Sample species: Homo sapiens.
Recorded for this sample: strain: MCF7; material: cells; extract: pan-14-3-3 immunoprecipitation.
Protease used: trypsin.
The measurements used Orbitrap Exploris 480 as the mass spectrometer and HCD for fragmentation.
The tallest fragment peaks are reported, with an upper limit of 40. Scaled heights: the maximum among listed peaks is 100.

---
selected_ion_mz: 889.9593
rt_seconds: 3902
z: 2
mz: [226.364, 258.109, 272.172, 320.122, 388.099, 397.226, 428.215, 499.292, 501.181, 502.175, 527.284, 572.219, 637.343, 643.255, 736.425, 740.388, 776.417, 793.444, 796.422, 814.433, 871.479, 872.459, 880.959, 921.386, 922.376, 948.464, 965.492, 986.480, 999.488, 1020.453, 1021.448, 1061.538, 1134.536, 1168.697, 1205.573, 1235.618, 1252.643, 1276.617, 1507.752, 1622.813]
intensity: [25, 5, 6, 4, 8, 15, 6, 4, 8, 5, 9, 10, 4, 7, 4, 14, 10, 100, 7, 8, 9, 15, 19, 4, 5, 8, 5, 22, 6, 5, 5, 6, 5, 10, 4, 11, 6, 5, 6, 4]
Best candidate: GLEQVSSLGDGPPGGRPR (fairly confident, 90%)
Modified residues: none
Calculated monoisotopic mass: 1777.9071 Da
Share of listed intensity explained: 61%
Protein: Myosin-14 (MYH14, Q7Z406)
Taxon: Homo sapiens
Cleavage: one end was not made by the enzyme
Labelled peaks: 258.109: internal EQ; 272.172: y2; 428.215: b4; 499.292: a5; 527.284: b5; 736.425: y7; 740.388: y15++; 776.417: y8-NH3; 793.444: y8; 796.422: b8-H2O; 814.433: b8; 880.959: p-H2O++; 948.464: y10-NH3; 965.492: y10; 986.480: b10; 1235.618: y13-NH3; 1252.643: y13; 1276.617: b14-H2O; 1507.752: b16